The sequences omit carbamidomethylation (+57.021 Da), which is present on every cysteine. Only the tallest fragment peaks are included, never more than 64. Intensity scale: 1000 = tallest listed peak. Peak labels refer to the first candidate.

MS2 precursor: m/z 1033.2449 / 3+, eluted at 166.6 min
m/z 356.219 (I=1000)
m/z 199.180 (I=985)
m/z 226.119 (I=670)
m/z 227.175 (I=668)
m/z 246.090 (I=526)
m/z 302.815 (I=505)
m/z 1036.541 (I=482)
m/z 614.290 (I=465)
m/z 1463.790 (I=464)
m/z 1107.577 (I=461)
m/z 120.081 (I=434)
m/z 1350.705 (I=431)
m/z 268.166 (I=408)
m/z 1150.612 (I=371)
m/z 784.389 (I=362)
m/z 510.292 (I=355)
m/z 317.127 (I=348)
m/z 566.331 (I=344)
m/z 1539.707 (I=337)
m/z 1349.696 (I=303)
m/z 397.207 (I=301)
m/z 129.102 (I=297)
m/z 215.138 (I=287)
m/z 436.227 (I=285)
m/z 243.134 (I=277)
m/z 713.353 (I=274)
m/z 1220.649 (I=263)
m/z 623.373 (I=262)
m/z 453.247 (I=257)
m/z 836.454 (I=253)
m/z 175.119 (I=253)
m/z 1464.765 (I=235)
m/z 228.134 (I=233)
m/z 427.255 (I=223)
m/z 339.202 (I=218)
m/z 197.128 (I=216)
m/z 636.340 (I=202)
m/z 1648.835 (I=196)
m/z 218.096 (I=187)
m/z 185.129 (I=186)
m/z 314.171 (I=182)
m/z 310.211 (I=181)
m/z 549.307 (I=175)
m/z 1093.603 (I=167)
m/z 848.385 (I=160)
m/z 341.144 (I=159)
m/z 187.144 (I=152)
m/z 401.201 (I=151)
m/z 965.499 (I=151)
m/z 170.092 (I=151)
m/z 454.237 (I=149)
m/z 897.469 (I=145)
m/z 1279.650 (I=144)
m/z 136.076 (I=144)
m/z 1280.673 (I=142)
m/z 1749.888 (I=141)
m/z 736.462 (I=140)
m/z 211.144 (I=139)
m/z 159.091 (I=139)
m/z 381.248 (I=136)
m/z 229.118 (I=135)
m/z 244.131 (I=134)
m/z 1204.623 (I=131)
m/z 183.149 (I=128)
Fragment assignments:
614.290	y5+
713.353	y6+ +V
784.389	y7+ +A
897.469	y8+ +I
1093.603	y10+ +PV
1150.612	y11+ +G
1279.650	y12+ +E
1350.705	y13+ +A
1463.790	y14+ +L
227.175	b2+ +II
356.219	b3+ +E
129.102	y1-H2O+
244.131	y2-H2O+
1220.649	y23-NH3++
623.373	b6-H2O+
736.462	b7-H2O+
199.180	a2+
310.211	int. PVI
314.171	int. EIA
339.202	int. PQL
341.144	int. DPQ
381.248	int. PVIA
427.255	int. IEIA
436.227	int. AVHQ
453.247	int. PQLN
566.331	int. PQLNI
Rank 1: IIEIATIVTDPQLNILAEGPVIAVHQSDK [very likely]
PTMs: none
Cleavages seen: 11 of 28
Order not fixed by the main ion series: I4-I15, P20-V21, H25-K29

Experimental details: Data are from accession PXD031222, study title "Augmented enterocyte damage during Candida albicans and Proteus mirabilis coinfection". Species in the dataset: Candida albicans and Proteus mirabilis HI4320. Experimental condition: strain: HI4320; medium: KBM cell culture medium; treatment: none (unconditioned medium); time: 5 h. Proteins were cut into peptides with trypsin. Mass spectrometer used: Q Exactive HF.